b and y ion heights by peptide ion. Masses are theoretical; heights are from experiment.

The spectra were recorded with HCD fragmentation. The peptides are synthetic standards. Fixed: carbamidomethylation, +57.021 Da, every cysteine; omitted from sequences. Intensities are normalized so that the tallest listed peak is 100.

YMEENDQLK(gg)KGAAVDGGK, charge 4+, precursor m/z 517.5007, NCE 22
131.081	1.0 y3^2
147.113	2.0 y1
238.129	3.0 y5^2
261.156	12.0 y3
273.648	2.0 y6^2
295.111	20.0 b2
376.183	12.0 y4
386.559	1.0 y11^3
401.725	6.0 y9^2
424.154	5.0 b3
429.246	3.0 y12^3
467.588	5.0 y13^3
475.251	10.0 y5
505.602	6.0 y14^3
507.905	2.0 b12^3
522.793	26.0 y10^2
546.288	15.0 y6
548.616	9.0 y15^3
553.196	4.0 b4
564.607	1.0 b14^3
579.336	34.0 y11^2
591.631	100.0 y16^3
602.949	5.0 b15^3
617.325	4.0 y7
635.311	67.0 y17^3
643.365	9.0 y12^2
667.239	3.0 b5
674.347	8.0 y8
700.878	6.0 y13^2
725.835	1.0 b11^2
757.900	9.0 y14^2
761.354	1.0 b12^2
782.266	4.0 b6
796.872	3.0 b13^2
822.421	8.0 y15^2
886.942	2.0 y16^2
910.325	4.0 b7

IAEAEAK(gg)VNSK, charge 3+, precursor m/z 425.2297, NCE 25
147.113	9.0 y1
185.128	54.0 b2
234.145	17.0 y2
314.171	11.0 b3
345.201	9.0 y5^2
348.188	37.0 y3
380.719	21.0 y6^2
385.208	7.0 b4
445.241	7.0 y7^2
447.256	66.0 y4
480.759	51.0 y8^2
514.251	10.0 b5
545.280	34.0 y9^2
580.799	100.0 y10^2
585.288	5.0 b6
689.394	31.0 y5
760.431	51.0 y6
889.474	32.0 y7
960.511	35.0 y8

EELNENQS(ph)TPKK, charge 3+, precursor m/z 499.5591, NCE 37
147.113	69.0 y1
186.634	3.0 y3^2
259.092	44.0 b2
275.208	26.0 y2
372.261	100.0 y3
473.308	27.0 y4
615.262	4.0 b5
640.307	7.0 y5
882.408	7.0 y7

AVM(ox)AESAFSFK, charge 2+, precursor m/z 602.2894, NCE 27
147.113	11.0 y1
171.113	30.0 b2
294.181	17.0 y2
318.148	37.0 b3
381.213	15.0 y3
389.185	7.0 b4
517.237	83.0 y9^2
518.228	3.0 b5
528.282	11.0 y4
566.771	13.0 y10^2
599.319	9.0 y5
676.297	2.0 b7
686.351	40.0 y6
815.393	50.0 y7
823.365	2.0 b8
886.430	100.0 y8
1033.466	70.0 y9